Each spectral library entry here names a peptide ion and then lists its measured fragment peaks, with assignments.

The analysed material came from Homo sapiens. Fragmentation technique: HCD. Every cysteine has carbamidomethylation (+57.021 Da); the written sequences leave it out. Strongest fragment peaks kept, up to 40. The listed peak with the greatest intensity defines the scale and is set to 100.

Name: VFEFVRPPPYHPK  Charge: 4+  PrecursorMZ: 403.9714
{120.081, 100.0} <immonium F>,
{129.103, 9.4} <y1-H2O>,
{130.086, 3.2} <y1-NH3>,
{147.113, 10.4} <y1>,
{185.081, 3.9},
{186.091, 2.7},
{218.150, 3.3},
{219.150, 19.0} <a2>,
{223.063, 2.8},
{226.155, 12.3} <y2-H2O>,
{231.113, 3.2},
{244.165, 47.3} <y2>,
{247.108, 3.0},
{249.123, 28.5} <int. FE-CO>,
{257.642, 3.2},
{262.151, 3.3},
{277.118, 12.5} <int. FE>,
{299.062, 3.9},
{333.189, 2.9},
{381.225, 3.6} <y3>,
{430.205, 8.7},
{514.277, 19.1},
{532.286, 4.5} <int. EFVR>,
{545.287, 5.0},
{545.810, 10.8} <y9++>,
{619.347, 29.4} <y10++>,
{619.848, 31.5} <y10++ 13C>,
{641.342, 13.7} <y5>,
{674.860, 4.7} <y11-H2O++>,
{683.868, 17.0} <y11++>,
{684.369, 18.2} <y11++ 13C>,
{720.408, 2.8},
{738.394, 3.1} <y6>,
{835.442, 4.9} <y7>,
{847.453, 3.6},
{857.463, 8.7} <b7-H2O>,
{966.541, 2.7},
{986.505, 8.4},
{994.533, 21.9},
{1123.570, 9.4}
ID confidence: 99%

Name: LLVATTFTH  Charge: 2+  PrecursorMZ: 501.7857
{110.072, 11.8} <immonium H>,
{120.081, 21.2} <immonium F>,
{143.118, 7.0} <int. VA-CO>,
{156.077, 43.3} <y1>,
{167.154, 8.6},
{169.133, 4.9},
{171.113, 8.1} <int. VA>,
{175.119, 10.0},
{185.165, 10.0} <int. LV-CO>,
{187.071, 13.0},
{195.149, 9.5},
{199.180, 100.0} <a2>,
{213.159, 5.6} <int. LV>,
{215.066, 9.3},
{223.144, 9.6},
{227.175, 66.3} <b2>,
{233.131, 12.3},
{239.114, 9.2} <y2-H2O>,
{242.149, 7.9},
{257.124, 35.3} <y2>,
{288.203, 7.8},
{326.244, 5.6} <b3>,
{387.270, 5.5},
{404.193, 12.3} <y3>,
{505.241, 10.1} <y4>,
{516.314, 14.0},
{532.275, 4.9},
{606.288, 16.3} <y5>,
{627.346, 6.6},
{631.340, 8.5},
{644.372, 19.6},
{659.314, 6.6} <y6-H2O>,
{661.353, 5.7},
{677.325, 27.2} <y6>,
{695.455, 5.1},
{744.425, 10.1},
{758.381, 5.7} <y7-H2O>,
{760.421, 10.6},
{776.393, 28.5} <y7>,
{791.441, 7.9}
ID confidence: 99%

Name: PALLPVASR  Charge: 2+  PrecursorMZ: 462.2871
{136.076, 1.1},
{141.103, 17.1} <a2>,
{149.045, 1.1},
{169.098, 39.2} <b2>,
{169.134, 1.2} <int. PV-CO>,
{175.119, 2.5} <y1>,
{197.129, 1.1} <int. PV>,
{199.181, 1.2},
{237.160, 1.3},
{254.187, 1.4} <a3>,
{263.139, 1.4},
{268.166, 1.4} <int. PVA>,
{282.182, 62.6} <b3>,
{333.189, 1.8} <y3>,
{341.019, 6.1},
{359.029, 14.5},
{367.271, 17.3} <a4>,
{395.266, 10.9} <b4>,
{429.090, 14.2},
{432.256, 1.6} <y4>,
{445.121, 2.7},
{511.304, 2.0} <y5-H2O>,
{512.286, 2.4} <y5-NH3>,
{529.311, 100.0} <y5>,
{642.395, 20.3} <y6>,
{755.479, 25.2} <y7>,
{826.517, 10.1} <y8>
ID confidence: 99%